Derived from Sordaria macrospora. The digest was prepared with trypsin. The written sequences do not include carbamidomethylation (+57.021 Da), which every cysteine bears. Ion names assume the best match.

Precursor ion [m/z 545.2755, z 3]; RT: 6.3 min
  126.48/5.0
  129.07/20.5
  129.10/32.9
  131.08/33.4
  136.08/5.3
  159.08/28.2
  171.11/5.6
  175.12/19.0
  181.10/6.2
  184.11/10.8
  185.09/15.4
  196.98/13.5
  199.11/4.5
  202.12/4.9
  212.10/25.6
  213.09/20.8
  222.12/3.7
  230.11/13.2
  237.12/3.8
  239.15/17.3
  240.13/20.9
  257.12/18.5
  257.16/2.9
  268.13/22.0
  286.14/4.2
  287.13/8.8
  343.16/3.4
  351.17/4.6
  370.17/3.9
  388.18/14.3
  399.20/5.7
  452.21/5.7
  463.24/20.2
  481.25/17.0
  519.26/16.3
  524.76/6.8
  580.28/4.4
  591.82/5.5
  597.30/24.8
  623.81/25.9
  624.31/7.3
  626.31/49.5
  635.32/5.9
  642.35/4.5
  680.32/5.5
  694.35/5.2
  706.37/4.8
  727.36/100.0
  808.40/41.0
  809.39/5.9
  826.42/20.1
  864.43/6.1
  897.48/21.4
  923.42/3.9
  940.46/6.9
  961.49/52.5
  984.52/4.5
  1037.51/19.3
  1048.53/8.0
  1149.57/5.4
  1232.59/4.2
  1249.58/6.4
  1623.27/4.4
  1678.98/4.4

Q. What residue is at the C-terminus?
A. Residue: arginine (R).

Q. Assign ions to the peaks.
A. 175.12 (y1+), 463.24 (y3+), 626.31 (y4+), 727.36 (y5+), 826.42 (y6+), 940.46 (y7+), 1037.51 (y8+), 519.26 (y8++), 129.07 (b2+), 257.12 (b3+), 597.30 (b6+), 694.35 (b7+), 808.40 (b8+), 809.39 (y6-NH3+), 1232.59 (y10-NH3+), 184.11 (b4-H2O++), 580.28 (b6-NH3+), 185.09 (internal-PD-CO), 212.10 (internal-PN), 213.09 (internal-PD), 136.08 (imm Y)

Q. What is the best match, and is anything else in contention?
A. GAQKPDPNVTYCKR (confidence 0.99)
Further peaks fit a co-eluting peptide: SAQTPTSPGTAAM[Oxidation]NRK (3+, m/z 545.27): 159.08 (b2+), 287.13 (b3+), 388.18 (b4+), 706.37 (y6+), 1149.57 (y11+)